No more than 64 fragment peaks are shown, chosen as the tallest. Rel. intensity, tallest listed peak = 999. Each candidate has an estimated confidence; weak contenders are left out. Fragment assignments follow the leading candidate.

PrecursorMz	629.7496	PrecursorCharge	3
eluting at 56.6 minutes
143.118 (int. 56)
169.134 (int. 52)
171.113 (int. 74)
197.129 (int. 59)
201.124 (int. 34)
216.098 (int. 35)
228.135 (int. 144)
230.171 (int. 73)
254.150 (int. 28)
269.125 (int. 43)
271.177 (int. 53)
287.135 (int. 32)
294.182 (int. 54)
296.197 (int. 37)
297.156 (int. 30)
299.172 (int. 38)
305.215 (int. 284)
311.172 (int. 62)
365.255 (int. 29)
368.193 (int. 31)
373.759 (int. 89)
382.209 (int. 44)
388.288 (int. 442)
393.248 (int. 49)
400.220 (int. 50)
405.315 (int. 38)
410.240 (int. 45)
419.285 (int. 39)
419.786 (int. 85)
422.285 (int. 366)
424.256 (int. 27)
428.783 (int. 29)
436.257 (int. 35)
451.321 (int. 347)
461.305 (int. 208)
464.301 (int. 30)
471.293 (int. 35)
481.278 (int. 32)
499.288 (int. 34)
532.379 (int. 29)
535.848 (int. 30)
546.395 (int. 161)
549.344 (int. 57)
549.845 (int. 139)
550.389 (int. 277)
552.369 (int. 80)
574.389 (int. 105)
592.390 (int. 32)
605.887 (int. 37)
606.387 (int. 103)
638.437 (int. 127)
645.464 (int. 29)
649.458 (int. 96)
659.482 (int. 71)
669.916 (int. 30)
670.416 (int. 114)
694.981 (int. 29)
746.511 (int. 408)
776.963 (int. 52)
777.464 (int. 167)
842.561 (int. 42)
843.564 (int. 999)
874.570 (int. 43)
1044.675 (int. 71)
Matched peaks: y(1) 451.32; y(2) 550.39; y(3) 649.46; y(4) 746.51; y(4)++ 373.76; y(5) 843.56; y(5)++ 422.29; y(6)++ 638.44; y(7)++ 694.98; b(2) 171.11; b(3) 228.14; b(4) 299.17; b(6) 499.29; b(8) 1044.68; y(2)-H2O 532.38; b(5)-H2O 368.19; b(6)-H2O 481.28; a(2) 143.12; a(4) 271.18; a(6) 471.29; int. PV-CO 169.13; int. PV 197.13; int. SL 201.12; int. GAS 216.10; int. AGAS 287.14; int. PPV 294.18; int. PVV 296.20; int. PPVV 393.25; int. LK[+304.2071] 546.40; int. LLK[+304.2071] 659.48; cleaved tag 305.22
Ranking:
1. VAGASLLK[+304.2071]PPVVK[+304.2071] (very strong)
PTMs: a TMTpro tag on K8 and a TMTpro tag on K13
Bonds covered: 10 of 12
Protein: Myosin-binding protein C, cardiac-type (Mybpc3, O70468)
Order not shown by the fragments: V1-A2, S5-L6

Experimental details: Sample from Mus musculus. Conditions of this sample: material: heart. Digestion protease: trypsin. Mass spectrometer Orbitrap Fusion Lumos, fragmentation HCD.